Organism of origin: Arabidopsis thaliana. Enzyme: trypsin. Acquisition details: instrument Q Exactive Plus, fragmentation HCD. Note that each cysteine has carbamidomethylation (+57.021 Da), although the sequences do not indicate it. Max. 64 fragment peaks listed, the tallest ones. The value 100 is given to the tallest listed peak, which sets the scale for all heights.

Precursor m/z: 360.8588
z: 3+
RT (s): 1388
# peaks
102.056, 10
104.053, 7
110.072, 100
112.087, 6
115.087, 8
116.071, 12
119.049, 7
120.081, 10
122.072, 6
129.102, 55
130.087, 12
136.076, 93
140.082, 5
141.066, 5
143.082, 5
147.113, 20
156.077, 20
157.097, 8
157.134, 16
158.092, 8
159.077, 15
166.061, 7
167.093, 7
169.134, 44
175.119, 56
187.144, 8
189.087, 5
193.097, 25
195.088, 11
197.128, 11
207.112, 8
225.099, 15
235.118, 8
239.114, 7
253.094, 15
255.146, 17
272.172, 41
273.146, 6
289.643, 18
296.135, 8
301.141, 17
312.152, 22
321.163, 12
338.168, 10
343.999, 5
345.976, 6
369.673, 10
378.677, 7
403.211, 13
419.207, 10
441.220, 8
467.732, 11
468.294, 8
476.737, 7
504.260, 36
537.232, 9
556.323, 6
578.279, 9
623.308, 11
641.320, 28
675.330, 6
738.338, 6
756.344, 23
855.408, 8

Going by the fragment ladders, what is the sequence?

Precursor m/z 360.8588 at 3+ works out to 1079.555 Da neutral mass.

y series from the C-terminal end, starting value H2O + H+ (19.018):
y1 175.119: +156.101 = R
y2 272.172: +97.053 = P
y3 403.211: +131.039 = M
y4 504.260: +101.049 = T
y5 641.320: +137.060 = H
y6 756.344: +115.024 = D
y7 855.408: +99.064 = V
Delta (MH+ - last y): 225.15 = maybe K + P; order not shown

Together the steps give [225.15]VDHTMPR, with each open stretch written as its mass.

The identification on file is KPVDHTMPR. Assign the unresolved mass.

225.15 Da is KP, whose residues add up to 225.148.
Calculated mass 1079.555 Da; observed 1079.555 Da.

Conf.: very strong
What each peak is: y1+ = 175.119; y2+ = 272.172; y3+ = 403.211; y4+ = 504.260; y5+ = 641.320; y5++ = 321.163; y6+ = 756.344; y6++ = 378.677; y7+ = 855.408; y8++ = 476.737; y1-NH3+ = 158.092; y2-NH3+ = 255.146; y5-H2O+ = 623.308; y6-H2O+ = 738.338; y6-H2O++ = 369.673; y7-H2O++ = 419.207; y8-H2O++ = 467.732; internal PV-CO = 169.134; internal PV = 197.128; internal DH-CO = 225.099; internal HT = 239.114; internal DH = 253.094; M immonium = 104.053; H immonium = 110.072; R-NH3 immonium = 112.087